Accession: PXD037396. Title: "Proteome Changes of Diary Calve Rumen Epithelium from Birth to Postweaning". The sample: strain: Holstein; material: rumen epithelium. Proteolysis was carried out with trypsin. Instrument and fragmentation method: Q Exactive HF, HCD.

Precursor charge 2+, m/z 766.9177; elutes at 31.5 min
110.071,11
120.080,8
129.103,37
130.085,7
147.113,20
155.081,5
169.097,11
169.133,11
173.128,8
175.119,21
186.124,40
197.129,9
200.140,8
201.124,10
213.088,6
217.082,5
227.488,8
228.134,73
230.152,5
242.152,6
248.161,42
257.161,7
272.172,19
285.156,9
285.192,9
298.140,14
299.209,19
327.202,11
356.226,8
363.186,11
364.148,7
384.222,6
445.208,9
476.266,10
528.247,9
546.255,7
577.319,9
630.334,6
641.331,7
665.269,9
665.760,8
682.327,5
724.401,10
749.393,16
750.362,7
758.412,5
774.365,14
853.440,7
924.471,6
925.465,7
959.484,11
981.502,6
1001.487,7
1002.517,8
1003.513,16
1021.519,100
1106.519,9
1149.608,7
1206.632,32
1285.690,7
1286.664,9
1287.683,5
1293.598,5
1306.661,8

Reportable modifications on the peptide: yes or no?
None.

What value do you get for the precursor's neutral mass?
A neutral mass of 1531.821 Da follows from (m/z − 1.00728) × 2.

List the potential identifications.
GGLVGKPAEFTIDTK
Certainty: 99%

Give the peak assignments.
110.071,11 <?>
120.080,8 <imm. F>
129.103,37 <y1-H2O>
130.085,7 <y1-NH3>
147.113,20 <y1>
155.081,5 <?>
169.097,11 <int. PA>
169.133,11 <?>
173.128,8 <?>
175.119,21 <?>
186.124,40 <int. GK>
197.129,9 <?>
200.140,8 <a3>
201.124,10 <?>
213.088,6 <?>
217.082,5 <int. DT>
227.488,8 <?>
228.134,73 <b3>
230.152,5 <y2-H2O>
242.152,6 <?>
248.161,42 <y2>
257.161,7 <?>
272.172,19 <?>
285.156,9 <?>
285.192,9 <int. VGK>
298.140,14 <int. PAE>
299.209,19 <a4>
327.202,11 <b4>
356.226,8 <a5>
363.186,11 <y3>
364.148,7 <?>
384.222,6 <b5>
445.208,9 <int. PAEF>
476.266,10 <y4>
528.247,9 <?>
546.255,7 <int. PAEFT>
577.319,9 <y5>
630.334,6 <?>
641.331,7 <?>
665.269,9 <?>
665.760,8 <?>
682.327,5 <?>
724.401,10 <?>
749.393,16 <?>
750.362,7 <?>
758.412,5 <prec-NH3++>
774.365,14 <?>
853.440,7 <y7>
924.471,6 <y8>
925.465,7 <?>
959.484,11 <?>
981.502,6 <?>
1001.487,7 <?>
1002.517,8 <?>
1003.513,16 <y9-H2O>
1021.519,100 <y9>
1106.519,9 <?>
1149.608,7 <y10>
1206.632,32 <y11>
1285.690,7 <b13>
1286.664,9 <?>
1287.683,5 <y12-H2O>
1293.598,5 <?>
1306.661,8 <?>

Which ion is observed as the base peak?
What appears at m/z 1021.519 is y9, namely the last 9 residues (PAEFTIDTK), charge 1+.

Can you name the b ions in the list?
b3, b4, b5 and b13.

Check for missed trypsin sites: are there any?
None.